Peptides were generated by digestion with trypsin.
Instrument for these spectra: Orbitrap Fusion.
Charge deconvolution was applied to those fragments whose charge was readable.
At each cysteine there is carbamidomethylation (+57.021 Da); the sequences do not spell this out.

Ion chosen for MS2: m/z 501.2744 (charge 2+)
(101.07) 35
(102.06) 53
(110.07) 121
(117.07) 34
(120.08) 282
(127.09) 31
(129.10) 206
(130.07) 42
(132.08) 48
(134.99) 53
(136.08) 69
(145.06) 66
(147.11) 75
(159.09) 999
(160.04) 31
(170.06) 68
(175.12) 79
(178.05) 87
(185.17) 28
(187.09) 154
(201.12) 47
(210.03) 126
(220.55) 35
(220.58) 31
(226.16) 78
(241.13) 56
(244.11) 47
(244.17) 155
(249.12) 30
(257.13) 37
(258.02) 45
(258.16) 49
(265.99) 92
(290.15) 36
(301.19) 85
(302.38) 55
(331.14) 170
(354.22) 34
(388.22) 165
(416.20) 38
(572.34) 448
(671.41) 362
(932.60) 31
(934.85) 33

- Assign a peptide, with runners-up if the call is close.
  SGWVAISGPK
Estimated probability: 99%

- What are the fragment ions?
  117.07,a2
129.10,y1-H2O
145.06,b2
147.11,y1
159.09,Imm-W
201.12,internal IS
226.16,y2-H2O
244.11,internal GW
244.17,y2
301.19,y3
331.14,b3
388.22,y4
572.34,y6
671.41,y7

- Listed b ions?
  b2 and b3.

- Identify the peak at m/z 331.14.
  m/z 331.14 is assigned as b3, that is, the first 3 residues (SGW), charge 1+.

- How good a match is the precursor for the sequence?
  Calculated m/z 501.2744 implies an error of +0.1 ppm.